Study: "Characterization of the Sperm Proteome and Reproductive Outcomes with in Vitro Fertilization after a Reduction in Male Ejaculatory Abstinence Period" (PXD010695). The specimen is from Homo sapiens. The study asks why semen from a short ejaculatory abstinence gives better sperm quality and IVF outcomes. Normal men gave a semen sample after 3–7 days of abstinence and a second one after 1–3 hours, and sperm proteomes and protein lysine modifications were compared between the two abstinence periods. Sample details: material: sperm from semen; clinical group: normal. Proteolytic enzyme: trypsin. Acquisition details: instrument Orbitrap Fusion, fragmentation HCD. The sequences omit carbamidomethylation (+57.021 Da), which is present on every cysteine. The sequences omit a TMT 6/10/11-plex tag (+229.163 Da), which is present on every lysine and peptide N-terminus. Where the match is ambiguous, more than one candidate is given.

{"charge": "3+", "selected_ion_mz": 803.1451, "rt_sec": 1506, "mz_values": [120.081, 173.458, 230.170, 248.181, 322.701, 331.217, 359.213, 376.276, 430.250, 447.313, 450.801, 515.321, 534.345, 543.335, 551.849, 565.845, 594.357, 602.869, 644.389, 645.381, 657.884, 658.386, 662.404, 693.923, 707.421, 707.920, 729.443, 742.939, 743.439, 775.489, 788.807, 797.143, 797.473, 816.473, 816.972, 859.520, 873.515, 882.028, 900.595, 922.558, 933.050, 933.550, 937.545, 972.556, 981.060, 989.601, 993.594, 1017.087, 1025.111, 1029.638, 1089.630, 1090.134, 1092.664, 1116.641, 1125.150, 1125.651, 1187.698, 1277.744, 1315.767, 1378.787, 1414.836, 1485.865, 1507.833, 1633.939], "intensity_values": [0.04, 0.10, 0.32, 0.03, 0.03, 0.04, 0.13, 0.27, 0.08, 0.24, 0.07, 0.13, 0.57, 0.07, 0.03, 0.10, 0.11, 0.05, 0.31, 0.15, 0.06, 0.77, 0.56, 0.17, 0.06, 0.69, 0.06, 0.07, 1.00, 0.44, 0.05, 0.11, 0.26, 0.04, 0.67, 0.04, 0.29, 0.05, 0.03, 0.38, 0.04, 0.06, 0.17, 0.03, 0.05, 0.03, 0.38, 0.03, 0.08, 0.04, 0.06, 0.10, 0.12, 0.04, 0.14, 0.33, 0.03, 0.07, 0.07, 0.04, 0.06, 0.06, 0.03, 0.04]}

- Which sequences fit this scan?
  EALKETGQVAFLQSAK [confident, 99%]

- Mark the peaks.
  120.081 [imm. F] | 230.170 [whole tag] | 322.701 [y4-18^2+] | 331.217 [a1] | 359.213 [b1] | 376.276 [y1] | 430.250 [b2] | 447.313 [y2] | 450.801 [b4^2+] | 515.321 [b5^2+] | 534.345 [y3] | 543.335 [b3] | 565.845 [b6^2+] | 594.357 [b7^2+] | 644.389 [y4-18] | 645.381 [y4-17] | 658.386 [b8^2+] | 662.404 [y4] | 707.920 [b9^2+] | 743.439 [b10^2+] | 775.489 [y5] | 797.143 [prec-18^3+] | 797.473 [prec-17^3+] | 816.972 [b11^2+] | 873.515 [b12^2+] | 900.595 [b4] | 922.558 [y6] | 933.050 [y13^2+] | 933.550 [y13^2+ isotope] | 937.545 [b13^2+] | 972.556 [b14-17^2+] | 981.060 [b14^2+] | 989.601 [y14^2+] | 993.594 [y7] | 1025.111 [y15^2+] | 1029.638 [b5] | 1092.664 [y8] | 1187.698 [b7] | 1277.744 [y10] | 1315.767 [b8] | 1378.787 [y11] | 1414.836 [b9] | 1485.865 [b10] | 1507.833 [y12]

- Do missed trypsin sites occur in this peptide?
  The chain stayed uncut after K4, which makes 1.

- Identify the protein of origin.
  Tripartite motif-containing protein 42 (TRIM42, Q8IWZ5), residues 432 to 447.

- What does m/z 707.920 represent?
  The ion b9^2+ gives the peak at m/z 707.920; it corresponds to the first 9 residues (EALKETGQV), charge 2+.

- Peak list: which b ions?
  b1, b2, b3, b4, b5, b6, b7, b8, b9, b10, b11, b12, b13 and b14.